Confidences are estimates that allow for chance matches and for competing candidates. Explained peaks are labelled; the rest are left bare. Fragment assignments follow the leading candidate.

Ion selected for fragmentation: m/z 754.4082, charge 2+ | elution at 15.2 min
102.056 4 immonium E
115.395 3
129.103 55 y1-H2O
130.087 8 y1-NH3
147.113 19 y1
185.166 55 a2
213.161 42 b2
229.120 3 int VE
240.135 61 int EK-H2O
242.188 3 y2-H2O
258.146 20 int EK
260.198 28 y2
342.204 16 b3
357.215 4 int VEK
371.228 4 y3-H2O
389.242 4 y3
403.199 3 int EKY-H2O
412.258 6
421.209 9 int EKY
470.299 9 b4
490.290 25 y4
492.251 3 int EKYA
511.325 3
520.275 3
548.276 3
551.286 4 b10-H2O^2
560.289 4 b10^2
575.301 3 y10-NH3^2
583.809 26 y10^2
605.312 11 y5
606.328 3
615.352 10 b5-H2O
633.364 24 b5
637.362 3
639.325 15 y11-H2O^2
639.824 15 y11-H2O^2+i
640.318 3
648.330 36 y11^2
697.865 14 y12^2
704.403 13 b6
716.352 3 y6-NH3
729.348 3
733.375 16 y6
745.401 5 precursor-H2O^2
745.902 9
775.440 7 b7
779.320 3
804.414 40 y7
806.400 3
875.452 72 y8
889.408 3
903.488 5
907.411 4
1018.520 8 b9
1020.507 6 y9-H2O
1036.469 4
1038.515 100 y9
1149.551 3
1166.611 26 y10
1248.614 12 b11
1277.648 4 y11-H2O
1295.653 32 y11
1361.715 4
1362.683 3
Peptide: LVEKYAAQDTELK
Posterior probability: 0.99
Also possible: none
Monoisotopic mass: 1506.7930 Da; Error: +5.9 ppm; Explained intensity: 92%; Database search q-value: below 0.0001; Protein match: DUF465 domain-containing protein (DVU_1375, Q72CA8); Residues: 8-20; Organism: Nitratidesulfovibrio vulgaris; Precursor neutral mass: 1506.802 Da; Stretches of unproven order: none

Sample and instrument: Species in the dataset: Nitratidesulfovibrio vulgaris str. Hildenborough and Methanococcus maripaludis S2. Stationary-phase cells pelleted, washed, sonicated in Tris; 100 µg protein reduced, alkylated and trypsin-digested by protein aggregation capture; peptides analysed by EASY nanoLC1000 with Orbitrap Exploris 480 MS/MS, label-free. Sample details: material: whole cells; medium: CCMA medium, anaerobic, 37 °C; time: stationary phase. Peptides were generated by digestion with trypsin. Instrument: Orbitrap Exploris 480, HCD.